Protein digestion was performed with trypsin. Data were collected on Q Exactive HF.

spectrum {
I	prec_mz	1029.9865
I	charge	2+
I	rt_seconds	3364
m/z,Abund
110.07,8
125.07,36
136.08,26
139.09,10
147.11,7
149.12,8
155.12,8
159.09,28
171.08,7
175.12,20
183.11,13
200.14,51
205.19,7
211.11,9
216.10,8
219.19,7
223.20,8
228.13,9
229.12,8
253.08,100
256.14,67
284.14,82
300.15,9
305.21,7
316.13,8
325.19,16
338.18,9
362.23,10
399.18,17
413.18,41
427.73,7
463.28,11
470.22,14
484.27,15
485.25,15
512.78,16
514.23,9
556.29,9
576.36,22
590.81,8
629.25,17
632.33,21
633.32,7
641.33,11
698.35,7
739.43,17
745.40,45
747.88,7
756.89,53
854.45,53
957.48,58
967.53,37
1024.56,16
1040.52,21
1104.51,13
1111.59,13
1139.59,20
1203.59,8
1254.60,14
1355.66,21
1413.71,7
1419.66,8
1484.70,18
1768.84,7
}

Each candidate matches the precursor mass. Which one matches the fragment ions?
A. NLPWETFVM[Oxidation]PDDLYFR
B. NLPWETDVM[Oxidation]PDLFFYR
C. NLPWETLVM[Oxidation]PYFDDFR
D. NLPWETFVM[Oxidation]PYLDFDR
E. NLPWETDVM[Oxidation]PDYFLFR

NLPWETDVM[Oxidation]PDLFFYR, labeled B. Matched fragment ions of the b and y series: 5 for A, 10 for B, 5 for C, 4 for D and 8 for E.

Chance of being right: 0.99
Explained peaks:
y1 175.12
y2 338.18
y3 485.25
y5 745.40
y7 957.48
y8 1104.51
y9 1203.59
y11 1419.66
b2 228.13
b3 325.19
y8-64 1040.52
y9-64 1139.59
y11-64 1355.66
y12-64 1484.70
b2-17 211.11
a2 200.14
int. PWE 413.18
int. PWET 514.23
int. PWETD 629.25
immonium Y 136.08
immonium W 159.09